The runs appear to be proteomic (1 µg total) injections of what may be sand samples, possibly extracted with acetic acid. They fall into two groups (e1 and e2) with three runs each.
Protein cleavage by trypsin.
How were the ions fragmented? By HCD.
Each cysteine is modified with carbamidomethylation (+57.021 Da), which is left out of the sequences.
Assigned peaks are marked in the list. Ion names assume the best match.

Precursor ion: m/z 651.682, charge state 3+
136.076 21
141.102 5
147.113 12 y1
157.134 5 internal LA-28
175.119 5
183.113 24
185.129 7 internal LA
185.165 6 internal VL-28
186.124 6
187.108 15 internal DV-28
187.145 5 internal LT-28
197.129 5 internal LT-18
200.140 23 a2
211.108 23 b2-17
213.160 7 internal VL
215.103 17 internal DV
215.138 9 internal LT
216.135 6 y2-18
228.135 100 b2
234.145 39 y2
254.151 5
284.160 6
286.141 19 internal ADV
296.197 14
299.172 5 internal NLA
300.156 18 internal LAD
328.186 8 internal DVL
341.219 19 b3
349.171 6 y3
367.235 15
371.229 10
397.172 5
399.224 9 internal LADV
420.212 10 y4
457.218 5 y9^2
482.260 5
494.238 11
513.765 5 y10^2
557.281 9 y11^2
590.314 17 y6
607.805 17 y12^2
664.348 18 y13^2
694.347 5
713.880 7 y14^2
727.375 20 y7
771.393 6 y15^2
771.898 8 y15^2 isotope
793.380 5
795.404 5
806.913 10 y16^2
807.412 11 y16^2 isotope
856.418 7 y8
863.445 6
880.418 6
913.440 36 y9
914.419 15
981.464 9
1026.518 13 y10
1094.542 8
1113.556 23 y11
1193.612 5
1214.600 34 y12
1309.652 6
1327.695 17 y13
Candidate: LNLADVLTSLGEHGIADSK (99%)
PTMs: none; Monoisotopic mass: 1952.0215 Da; Explained intensity: 76%; Bond coverage: 16 of 18; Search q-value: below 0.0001; Observed mass: 1952.024 Da; Order not shown by the fragments: L1-N2, G14-I15